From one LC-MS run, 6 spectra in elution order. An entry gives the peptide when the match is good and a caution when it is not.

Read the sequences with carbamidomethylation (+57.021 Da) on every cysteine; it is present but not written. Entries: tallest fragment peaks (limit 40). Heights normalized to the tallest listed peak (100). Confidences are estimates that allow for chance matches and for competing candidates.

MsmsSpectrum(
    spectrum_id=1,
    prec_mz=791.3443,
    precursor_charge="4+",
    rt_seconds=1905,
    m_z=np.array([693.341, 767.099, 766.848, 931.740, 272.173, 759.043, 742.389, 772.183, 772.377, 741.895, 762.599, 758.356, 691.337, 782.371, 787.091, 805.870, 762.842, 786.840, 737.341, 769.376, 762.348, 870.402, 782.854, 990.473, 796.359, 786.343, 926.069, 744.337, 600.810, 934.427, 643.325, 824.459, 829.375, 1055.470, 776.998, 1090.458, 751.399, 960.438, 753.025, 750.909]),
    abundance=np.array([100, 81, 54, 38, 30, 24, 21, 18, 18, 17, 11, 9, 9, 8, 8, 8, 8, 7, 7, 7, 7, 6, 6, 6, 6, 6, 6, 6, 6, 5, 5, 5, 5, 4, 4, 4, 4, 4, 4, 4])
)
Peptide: GEGGREWGPEAAQEHGEATRDWTSES(+79.97)PR
Est. probability: 75%
Lower-ranked matches: GEGGREWGPEAAQEHGEATRDWTS(+79.97)ESPR - 10%
Ions assigned for the leading candidate: 272.173: y2, 737.341: y13-H3PO4²⁺, 766.848: parent-H3PO4⁴⁺, 767.099: parent-H3PO4⁴⁺ 13C, 786.343: y13²⁺, 786.840: parent-H2O⁴⁺, 787.091: parent-NH3⁴⁺, 796.359: b15²⁺, 805.870: y14-H3PO4²⁺, 829.375: b8, 870.402: y15-H3PO4²⁺, 934.427: y16-H3PO4²⁺, 1055.470: b10

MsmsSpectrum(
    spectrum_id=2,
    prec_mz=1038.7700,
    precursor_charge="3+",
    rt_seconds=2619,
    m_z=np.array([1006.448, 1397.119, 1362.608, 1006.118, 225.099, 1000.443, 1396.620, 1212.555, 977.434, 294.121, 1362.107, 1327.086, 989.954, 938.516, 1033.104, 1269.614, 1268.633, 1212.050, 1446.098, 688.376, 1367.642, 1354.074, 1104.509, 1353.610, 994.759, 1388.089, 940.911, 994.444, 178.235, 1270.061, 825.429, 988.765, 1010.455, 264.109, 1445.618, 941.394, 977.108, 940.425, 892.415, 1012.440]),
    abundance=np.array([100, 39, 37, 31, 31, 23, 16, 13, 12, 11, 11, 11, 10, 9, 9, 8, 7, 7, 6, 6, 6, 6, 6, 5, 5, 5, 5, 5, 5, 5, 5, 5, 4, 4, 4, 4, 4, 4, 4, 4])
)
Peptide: SHS(+79.97)ANDSEEFFREDDSGADLHNATNLR
Est. probability: 90%
Molecular formula: C124H185N40O53P
Calculated monoisotopic mass: 3113.2748 Da
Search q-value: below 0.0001
Ions assigned: 225.099: b2, 294.121: b3-H3PO4, 688.376: y6, 825.429: y7, 892.415: y16²⁺, 938.516: y8, 1006.118: parent-H3PO4³⁺, 1006.448: parent-H3PO4³⁺ 13C, 1033.104: parent-NH3³⁺, 1212.050: y21²⁺, 1212.555: y21²⁺ 13C, 1268.633: y12, 1353.610: y24-NH3²⁺, 1362.107: y24²⁺, 1396.620: y25-H3PO4²⁺, 1397.119: y25-H3PO4²⁺ 13C, 1445.618: y25²⁺

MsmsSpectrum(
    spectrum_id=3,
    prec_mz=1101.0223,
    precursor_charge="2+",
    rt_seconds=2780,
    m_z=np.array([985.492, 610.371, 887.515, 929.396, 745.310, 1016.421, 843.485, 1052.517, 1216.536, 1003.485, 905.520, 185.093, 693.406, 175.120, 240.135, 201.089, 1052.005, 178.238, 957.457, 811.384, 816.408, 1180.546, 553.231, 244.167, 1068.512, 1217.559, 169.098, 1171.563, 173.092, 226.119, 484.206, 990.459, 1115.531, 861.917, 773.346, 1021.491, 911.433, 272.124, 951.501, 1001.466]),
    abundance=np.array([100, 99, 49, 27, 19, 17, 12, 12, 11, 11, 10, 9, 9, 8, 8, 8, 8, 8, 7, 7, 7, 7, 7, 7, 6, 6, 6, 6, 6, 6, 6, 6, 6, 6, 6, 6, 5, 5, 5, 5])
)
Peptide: SLSPSPDSSTAADPPT(+79.97)PPQLR
Est. probability: 90%
Molecular formula: C90H146N25O37P
Calculated monoisotopic mass: 2200.0049 Da
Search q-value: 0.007
Ions assigned: 173.092: int. TA, 175.120: y1, 185.093: int. SP, 226.119: int. PQ, 272.124: int. SPS, 484.206: int. PSPDS, 610.371: y5, 693.406: y6-H3PO4, 816.408: y16-H3PO4²⁺, 887.515: y8-H3PO4, 985.492: y8, 1171.563: y10, 1216.536: b13

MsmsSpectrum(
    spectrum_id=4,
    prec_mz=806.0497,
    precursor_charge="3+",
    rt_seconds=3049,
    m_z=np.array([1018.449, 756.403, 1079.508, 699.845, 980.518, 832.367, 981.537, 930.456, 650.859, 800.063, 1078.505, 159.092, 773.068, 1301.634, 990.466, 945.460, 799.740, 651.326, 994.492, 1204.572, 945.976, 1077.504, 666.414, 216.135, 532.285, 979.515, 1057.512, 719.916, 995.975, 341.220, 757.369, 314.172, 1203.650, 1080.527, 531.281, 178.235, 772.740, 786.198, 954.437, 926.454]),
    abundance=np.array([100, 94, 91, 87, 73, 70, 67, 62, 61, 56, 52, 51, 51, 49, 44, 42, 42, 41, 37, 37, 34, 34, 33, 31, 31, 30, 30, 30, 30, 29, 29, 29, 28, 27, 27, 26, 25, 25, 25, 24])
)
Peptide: RQVDEGM(+15.99)WPPPNNLLNQS(+79.97)PK
Est. probability: 60%
Ions assigned: 159.092: immonium W, 341.220: int. NLL, 650.859: y12-H3PO4²⁺, 651.326: y11²⁺, 699.845: y12²⁺, 832.367: b7, 930.456: b16-H2O²⁺, 994.492: b17-H2O²⁺, 1018.449: b8, 1203.650: y11-H3PO4, 1204.572: y10, 1301.634: y11

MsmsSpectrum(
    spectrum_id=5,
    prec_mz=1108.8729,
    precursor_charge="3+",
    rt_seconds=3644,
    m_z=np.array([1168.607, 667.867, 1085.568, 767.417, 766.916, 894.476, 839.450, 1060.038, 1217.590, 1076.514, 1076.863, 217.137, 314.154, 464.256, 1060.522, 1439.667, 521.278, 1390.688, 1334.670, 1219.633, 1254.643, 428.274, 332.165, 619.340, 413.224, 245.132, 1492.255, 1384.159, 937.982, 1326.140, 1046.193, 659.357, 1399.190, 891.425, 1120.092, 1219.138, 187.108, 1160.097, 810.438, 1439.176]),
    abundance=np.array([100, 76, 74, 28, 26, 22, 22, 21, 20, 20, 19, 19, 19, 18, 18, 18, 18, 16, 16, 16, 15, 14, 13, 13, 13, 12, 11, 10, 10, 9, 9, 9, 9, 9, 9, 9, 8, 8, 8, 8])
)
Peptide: MLSVQCATPS(+79.97)PPTSPASPTPPVNPLSSDRPR
Est. probability: 98%
Molecular formula: C138H227N40O49PS2
Calculated monoisotopic mass: 3323.5680 Da
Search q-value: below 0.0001
Ions assigned: 187.108: int. SV, 217.137: a2, 245.132: b2, 314.154: b3-H2O, 332.165: b3, 413.224: b4-H2O, 428.274: y3, 464.256: y8²⁺, 521.278: y9²⁺, 619.340: y11²⁺, 659.357: y12-NH3²⁺, 667.867: y12²⁺, 766.916: y14²⁺, 767.417: y14²⁺ 13C, 810.438: y15²⁺, 894.476: y17²⁺, 1085.568: y21²⁺, 1120.092: y22-H3PO4²⁺, 1168.607: y23-H3PO4²⁺, 1217.590: y23²⁺, 1219.138: y24-H3PO4²⁺, 1219.633: y24-H3PO4²⁺ 13C, 1254.643: y25-H3PO4²⁺, 1334.670: y26-H3PO4²⁺, 1439.176: y27-NH3²⁺, 1439.667: b14-H3PO4

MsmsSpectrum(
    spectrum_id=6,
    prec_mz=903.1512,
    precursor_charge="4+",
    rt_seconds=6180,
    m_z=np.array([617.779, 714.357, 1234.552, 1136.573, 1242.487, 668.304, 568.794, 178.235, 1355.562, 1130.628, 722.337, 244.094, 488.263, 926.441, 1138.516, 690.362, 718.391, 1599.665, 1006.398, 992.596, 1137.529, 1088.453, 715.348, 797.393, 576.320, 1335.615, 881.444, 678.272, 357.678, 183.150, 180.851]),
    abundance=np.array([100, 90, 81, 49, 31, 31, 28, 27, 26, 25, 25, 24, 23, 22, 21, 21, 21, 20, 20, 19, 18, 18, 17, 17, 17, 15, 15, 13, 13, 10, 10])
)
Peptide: LTYSQEMCDNIQDMLGDLFTPIET(+79.97)PEAQNR
Est. probability: 90%
Molecular formula: C149H234N39O57PS3
Calculated monoisotopic mass: 3608.5511 Da
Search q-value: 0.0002
Ions assigned: 244.094: int. QD, 357.678: y6²⁺, 488.263: y4, 568.794: y10-H3PO4²⁺, 617.779: y10²⁺, 668.304: y11²⁺, 714.357: y6, 722.337: b6, 797.393: y7-H3PO4, 926.441: y8-H3PO4, 1006.398: y8-H2O, 1136.573: y10-H3PO4, 1234.552: y10, 1242.487: b10, 1335.615: y11, 1355.562: b11

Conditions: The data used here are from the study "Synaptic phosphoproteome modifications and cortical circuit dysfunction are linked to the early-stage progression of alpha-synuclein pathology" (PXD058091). organism=Mus musculus. Cortex homogenized in ammonium bicarbonate with inhibitors, acetone precipitated, reduced/alkylated (iodoethanol), barocycler trypsin digestion, C18 desalting, PolyMAC phosphopeptide enrichment; nanoLC C18 160-min gradient, Orbitrap Fusion Lumos DDA HCD. Conditions of this sample: strain: C57; material: sensorimotor cortex homogenate; treatment: alpha-synuclein preformed fibrils; time: 3 months post-injection; extract: phosphopeptide enrichment (PolyMAC). Proteolysis: trypsin. Acquired on Orbitrap Fusion Lumos with HCD.